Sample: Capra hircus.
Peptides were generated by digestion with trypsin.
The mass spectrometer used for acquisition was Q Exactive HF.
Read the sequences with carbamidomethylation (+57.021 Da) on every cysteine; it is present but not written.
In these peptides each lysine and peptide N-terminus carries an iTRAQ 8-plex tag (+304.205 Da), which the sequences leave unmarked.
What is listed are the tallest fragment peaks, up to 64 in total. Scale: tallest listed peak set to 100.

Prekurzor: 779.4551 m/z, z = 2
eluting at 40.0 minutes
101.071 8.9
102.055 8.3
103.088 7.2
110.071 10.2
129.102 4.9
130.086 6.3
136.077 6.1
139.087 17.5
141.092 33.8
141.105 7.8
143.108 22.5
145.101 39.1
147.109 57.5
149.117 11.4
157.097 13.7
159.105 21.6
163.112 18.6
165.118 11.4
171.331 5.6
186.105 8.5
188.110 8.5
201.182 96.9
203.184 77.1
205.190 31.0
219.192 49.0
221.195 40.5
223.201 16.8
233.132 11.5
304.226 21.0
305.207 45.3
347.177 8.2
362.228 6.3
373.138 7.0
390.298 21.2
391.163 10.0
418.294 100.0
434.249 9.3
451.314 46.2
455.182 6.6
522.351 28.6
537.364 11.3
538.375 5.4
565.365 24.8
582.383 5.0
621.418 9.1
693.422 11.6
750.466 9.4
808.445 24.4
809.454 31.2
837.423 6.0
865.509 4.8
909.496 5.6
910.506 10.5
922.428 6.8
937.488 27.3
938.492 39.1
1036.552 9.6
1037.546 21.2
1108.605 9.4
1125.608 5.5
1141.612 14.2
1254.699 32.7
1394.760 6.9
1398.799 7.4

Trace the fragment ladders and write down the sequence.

Given a precursor m/z of 779.4551 and a charge of 2+, the neutral mass equals 1556.896 Da.

Reading from the C-terminal end, the y series starts at water plus a proton (19.018):
y1 451.314: +432.296 = K(+304.21)
y2 522.351: +71.037 = A
y3 621.418: +99.067 = V
y4 750.466: +129.048 = E
From the final y ion to the whole peptide (MH+): 807.44 = an unresolved gap

Start at 1.007 (a proton) and follow the b series from the N-terminus:
b1 418.294: +417.287 = L/I with the terminal +304.21
b2 565.365: +147.071 = F
b3 693.422: +128.057 = Q
b4 808.445: +115.023 = D
b5 937.488: +129.043 = E
b6 1036.552: +99.064 = V
Delta (MH+ - H2O - last b): 503.34 = a gap that could be A + K(+304.21)

The peptide in the match is LFQDEVAK, at 1556.902 Da by calculation. The masses do not tell L from I, so that choice is not read from the ladders.

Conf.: firm
Ion assignments: 101.071 Imm-Q, 102.055 Imm-E, 390.298 a1, 418.294 b1, 451.314 y1, 522.351 y2, 537.364 a2, 565.365 b2, 621.418 y3, 693.422 b3, 750.466 y4, 808.445 b4, 909.496 a5, 937.488 b5, 1036.552 b6